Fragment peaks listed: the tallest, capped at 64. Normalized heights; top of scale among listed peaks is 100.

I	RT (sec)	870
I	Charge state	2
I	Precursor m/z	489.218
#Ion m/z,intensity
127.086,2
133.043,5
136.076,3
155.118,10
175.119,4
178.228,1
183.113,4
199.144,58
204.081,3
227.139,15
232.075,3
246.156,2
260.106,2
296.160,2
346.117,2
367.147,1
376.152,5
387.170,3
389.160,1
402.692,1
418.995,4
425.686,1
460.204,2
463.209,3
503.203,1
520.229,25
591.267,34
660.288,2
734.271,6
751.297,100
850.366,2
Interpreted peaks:
751.297  y7
199.144  a2
591.267  y6
520.229  y5
227.139  b2
734.271  y7-NH3
376.152  y7++
133.043  imm(C(cam))
175.119  y1
387.170  b3
232.075  internal C[Carbamidomethyl]A
204.081  internal C[Carbamidomethyl]A-CO
463.209  y4
260.106  internal VC[Carbamidomethyl]
850.366  y8
346.117  internal C[Carbamidomethyl]AGG
246.156  y2
503.203  y5-NH3
389.160  y3-NH3
425.686  y8++
Possible sequences:
#1 [Delta:H(2)C(2)]-TVC[Carbamidomethyl]AGGC[Carbamidomethyl]AR: 80%

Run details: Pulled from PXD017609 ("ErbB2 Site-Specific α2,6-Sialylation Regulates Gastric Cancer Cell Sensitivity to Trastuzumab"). The sample was obtained from Homo sapiens. The protease here was trypsin. Fragmentation was carried out by HCD, with Orbitrap Fusion as the instrument.